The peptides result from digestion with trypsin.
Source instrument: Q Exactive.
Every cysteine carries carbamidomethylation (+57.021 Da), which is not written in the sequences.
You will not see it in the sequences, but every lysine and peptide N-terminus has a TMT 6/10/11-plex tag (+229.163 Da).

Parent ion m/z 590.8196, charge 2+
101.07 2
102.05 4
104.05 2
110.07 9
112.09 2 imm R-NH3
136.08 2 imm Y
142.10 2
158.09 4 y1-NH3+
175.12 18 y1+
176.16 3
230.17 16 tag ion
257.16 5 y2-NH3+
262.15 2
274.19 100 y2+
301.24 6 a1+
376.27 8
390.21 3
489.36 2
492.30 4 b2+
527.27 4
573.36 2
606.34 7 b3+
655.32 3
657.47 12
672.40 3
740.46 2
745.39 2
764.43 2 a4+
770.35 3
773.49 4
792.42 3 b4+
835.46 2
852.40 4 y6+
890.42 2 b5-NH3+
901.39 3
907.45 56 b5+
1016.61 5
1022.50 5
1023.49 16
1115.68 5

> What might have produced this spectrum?
VYNWDVR
Est. probability: 99%